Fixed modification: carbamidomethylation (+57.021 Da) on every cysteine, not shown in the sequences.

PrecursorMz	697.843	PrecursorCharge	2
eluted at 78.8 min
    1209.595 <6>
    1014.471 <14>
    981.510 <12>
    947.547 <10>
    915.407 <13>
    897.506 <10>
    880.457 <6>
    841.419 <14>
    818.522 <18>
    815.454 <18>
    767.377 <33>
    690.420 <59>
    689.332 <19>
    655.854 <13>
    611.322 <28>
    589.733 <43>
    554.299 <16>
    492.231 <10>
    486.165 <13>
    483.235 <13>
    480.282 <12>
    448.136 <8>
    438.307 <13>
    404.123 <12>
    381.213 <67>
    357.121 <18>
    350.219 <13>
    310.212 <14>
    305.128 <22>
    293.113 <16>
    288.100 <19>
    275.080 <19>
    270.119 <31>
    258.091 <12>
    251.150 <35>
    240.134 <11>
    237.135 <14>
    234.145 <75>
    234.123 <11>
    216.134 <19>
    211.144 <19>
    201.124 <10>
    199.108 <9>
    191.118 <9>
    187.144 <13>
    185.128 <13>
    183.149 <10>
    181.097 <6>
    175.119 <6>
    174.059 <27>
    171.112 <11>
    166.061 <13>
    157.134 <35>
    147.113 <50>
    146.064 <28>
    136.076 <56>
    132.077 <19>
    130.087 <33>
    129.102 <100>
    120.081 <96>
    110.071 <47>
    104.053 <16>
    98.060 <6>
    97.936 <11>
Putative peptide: [+42.0106]-MNCEKPLVFSK
Chance of being right: 0.99
Chemical formula: C61H99N15O18S2
Intensity explained: 56%
Cleavages seen: 9 of 10
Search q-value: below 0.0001
Protein match: Uncharacterized protein (NEMVEDRAFT_v1g239742, A7RPB9)
Protein's organism: Nematostella vectensis
Neutral mass: 1393.671 Da
Order not shown by the fragments: P6-L7
Annotated peaks: 129.102: y1-18, 120.081: immonium F, 234.145: y2, 381.213: y3, 690.420: y6, 147.113: y1, 130.087: y1-17, 146.064: a1, 611.322: y10(2+), 174.059: b1, 275.080: internal NC, 211.144: internal PL, 216.134: y2-18, 288.100: b2, 689.332: p-17(2+), 818.522: y7, 554.299: y9(2+), 104.053: immonium M, 310.212: internal PLV, 1014.471: b8, 438.307: internal KPLV, 915.407: b7, 404.123: internal NCE, 480.282: y4, 947.547: y8, 183.149: internal PL-28, 448.136: b3

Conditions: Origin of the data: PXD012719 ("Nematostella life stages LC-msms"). The specimen is from Nematostella vectensis. Protein cleavage by trypsin. Instrument: Q Exactive, HCD.